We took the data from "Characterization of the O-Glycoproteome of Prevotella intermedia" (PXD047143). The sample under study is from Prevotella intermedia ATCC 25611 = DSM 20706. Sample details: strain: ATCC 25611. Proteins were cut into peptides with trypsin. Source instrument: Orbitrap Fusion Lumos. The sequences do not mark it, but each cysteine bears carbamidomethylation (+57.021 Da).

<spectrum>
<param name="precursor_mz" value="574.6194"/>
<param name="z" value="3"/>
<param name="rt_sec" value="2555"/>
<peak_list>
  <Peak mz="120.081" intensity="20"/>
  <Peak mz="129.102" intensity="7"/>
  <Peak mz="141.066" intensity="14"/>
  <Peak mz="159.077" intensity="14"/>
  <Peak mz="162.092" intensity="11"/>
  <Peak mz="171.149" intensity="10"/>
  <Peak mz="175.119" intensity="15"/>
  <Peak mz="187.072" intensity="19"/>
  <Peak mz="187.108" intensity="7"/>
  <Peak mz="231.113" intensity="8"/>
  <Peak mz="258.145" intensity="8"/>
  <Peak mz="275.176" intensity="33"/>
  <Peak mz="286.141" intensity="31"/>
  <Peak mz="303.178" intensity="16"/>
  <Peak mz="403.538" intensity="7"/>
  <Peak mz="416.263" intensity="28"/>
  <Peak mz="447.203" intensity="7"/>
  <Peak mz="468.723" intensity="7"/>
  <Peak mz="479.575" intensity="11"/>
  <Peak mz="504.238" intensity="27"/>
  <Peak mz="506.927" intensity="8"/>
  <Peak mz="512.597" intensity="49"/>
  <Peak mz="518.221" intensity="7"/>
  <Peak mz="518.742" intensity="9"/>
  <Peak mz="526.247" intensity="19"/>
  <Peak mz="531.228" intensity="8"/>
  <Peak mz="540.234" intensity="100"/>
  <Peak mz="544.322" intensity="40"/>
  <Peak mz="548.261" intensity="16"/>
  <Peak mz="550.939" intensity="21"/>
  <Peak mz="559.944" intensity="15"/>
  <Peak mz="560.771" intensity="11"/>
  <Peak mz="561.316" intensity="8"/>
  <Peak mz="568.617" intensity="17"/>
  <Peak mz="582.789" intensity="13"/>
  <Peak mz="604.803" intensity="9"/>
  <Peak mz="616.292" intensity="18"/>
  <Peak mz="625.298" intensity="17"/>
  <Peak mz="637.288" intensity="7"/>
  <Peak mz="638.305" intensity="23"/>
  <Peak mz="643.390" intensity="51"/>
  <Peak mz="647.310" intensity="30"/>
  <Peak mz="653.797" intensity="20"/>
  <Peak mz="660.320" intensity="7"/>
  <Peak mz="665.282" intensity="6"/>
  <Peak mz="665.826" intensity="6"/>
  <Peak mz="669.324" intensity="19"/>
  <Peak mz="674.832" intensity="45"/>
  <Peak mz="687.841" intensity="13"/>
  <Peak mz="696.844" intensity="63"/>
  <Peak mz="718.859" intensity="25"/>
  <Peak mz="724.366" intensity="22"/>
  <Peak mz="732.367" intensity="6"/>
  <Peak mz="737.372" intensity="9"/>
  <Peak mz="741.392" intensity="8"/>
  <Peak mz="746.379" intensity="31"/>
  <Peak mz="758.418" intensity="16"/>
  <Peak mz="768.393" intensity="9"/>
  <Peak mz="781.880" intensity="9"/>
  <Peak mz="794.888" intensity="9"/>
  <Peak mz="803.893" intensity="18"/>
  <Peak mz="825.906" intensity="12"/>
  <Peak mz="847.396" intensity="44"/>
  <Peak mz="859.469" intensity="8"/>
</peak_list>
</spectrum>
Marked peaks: -
Peptide: unknown
Observed mass: 1720.836 Da